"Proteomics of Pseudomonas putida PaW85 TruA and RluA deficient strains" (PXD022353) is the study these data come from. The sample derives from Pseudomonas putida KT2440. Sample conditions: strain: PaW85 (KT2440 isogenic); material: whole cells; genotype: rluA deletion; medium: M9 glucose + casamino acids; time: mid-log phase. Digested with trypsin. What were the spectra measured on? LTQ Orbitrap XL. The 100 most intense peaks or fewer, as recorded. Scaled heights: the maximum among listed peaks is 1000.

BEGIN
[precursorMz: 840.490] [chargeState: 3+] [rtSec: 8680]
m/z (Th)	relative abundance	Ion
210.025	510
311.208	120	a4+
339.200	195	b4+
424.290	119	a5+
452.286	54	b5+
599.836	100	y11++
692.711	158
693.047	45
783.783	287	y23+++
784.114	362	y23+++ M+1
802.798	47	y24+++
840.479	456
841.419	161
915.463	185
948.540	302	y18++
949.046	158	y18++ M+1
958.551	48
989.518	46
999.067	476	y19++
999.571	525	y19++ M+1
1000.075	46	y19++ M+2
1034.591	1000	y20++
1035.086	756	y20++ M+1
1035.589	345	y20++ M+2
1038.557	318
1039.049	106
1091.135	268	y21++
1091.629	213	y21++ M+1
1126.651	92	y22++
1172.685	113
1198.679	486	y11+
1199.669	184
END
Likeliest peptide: LGPALATGNSVVLKPSEKSPLTAIR
Match confidence: fairly confident
Alternatives: none
Mods: none; Elemental formula: C112H195N31O34; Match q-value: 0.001; Source protein: 4-guanidinobutyraldehyde dehydrogenase (kauB, Q88CA3); Protein positions: 178-202; Protein's organism: Pseudomonas putida; Precursor neutral mass: 2518.448 Da; Stretches of unproven order: G8-K14, P15-R25